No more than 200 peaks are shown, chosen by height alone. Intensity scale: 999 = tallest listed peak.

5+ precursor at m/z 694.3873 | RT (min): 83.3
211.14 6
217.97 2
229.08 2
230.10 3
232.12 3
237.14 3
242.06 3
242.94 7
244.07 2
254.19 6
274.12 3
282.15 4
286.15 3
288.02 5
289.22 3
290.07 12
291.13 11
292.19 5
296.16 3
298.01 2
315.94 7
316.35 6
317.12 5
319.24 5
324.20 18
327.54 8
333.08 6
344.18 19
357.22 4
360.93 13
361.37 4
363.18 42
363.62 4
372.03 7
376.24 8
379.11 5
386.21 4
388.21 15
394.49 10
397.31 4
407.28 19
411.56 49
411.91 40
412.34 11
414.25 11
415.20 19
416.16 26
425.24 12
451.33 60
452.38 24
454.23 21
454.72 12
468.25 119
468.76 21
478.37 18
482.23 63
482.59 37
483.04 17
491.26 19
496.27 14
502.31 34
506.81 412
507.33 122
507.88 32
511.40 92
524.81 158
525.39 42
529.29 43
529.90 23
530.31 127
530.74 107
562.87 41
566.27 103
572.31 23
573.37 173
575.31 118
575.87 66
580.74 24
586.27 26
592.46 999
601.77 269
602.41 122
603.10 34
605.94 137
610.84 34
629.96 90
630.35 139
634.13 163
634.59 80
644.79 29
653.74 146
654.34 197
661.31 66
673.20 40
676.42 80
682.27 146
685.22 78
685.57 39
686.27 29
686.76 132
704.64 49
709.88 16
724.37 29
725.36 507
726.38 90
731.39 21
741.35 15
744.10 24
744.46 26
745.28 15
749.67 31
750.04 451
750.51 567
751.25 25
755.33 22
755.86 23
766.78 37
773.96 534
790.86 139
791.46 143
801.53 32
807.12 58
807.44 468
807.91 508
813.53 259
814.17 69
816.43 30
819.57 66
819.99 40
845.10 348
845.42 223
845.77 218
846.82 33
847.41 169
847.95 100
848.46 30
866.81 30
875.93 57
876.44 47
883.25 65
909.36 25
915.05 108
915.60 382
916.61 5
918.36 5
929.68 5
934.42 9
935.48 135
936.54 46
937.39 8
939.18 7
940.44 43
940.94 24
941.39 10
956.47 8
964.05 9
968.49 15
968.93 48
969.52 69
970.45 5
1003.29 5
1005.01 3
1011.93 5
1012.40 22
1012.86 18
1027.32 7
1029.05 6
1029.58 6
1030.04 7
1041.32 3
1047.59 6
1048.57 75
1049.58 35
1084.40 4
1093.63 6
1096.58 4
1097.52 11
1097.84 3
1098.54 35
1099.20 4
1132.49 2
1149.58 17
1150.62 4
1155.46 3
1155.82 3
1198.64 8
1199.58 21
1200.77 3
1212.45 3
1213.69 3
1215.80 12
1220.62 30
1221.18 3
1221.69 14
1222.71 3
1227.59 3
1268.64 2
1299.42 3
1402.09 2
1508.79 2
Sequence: (tmtpro)-EGYAPIITAC(cam)EALGEGSK(tmtpro)PLDHVK(tmtpro)
Confidence: near certain
Modifications: a TMTpro tag on the N-terminus, carbamidomethylation on C10, a TMTpro tag on K18 and a TMTpro tag on K24 | Error: +1.4 ppm | Cleavages seen: 14 of 23 | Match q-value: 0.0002 | Source protein: Glutamine synthetase (KY5_2206, A0A291Q710) | Organism: Streptomyces formicae | Order not fixed by the main ion series: E1-Y3, P5-I6, C10-E11, G16-K18, L20-V23
Peak assignments: 451.33 is y1; 452.38 is y1+i; 468.25 is b6^2; 506.81 is y6^2; 524.81 is b7^2; 575.31 is b8^2; 630.35 is y12^3; 653.74 is y13^3; 654.34 is b3; 725.36 is b4; 726.38 is b4+i; 750.51 is y15^3; 773.96 is y16^3; 790.86 is b12^2; 807.91 is y17^3; 845.10 is y18^3; 847.41 is b13^2; 875.93 is b14^2; 915.60 is y5; 916.61 is y5+i; 935.48 is b6; 936.54 is b6+i; 940.44 is b15^2; 1048.57 is b7; 1049.58 is b7+i; 1220.62 is b9

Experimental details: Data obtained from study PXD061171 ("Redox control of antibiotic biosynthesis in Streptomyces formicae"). organism=Streptomyces formicae. Sample conditions: material: whole-cell biomass; medium: SFM agar; time: 5 days growth. Digestion of the proteins employed trypsin. For these measurements the instrument was Orbitrap Eclipse and fragmentation was done by CID. MS2 resolution: low (0.5 m/z tolerance).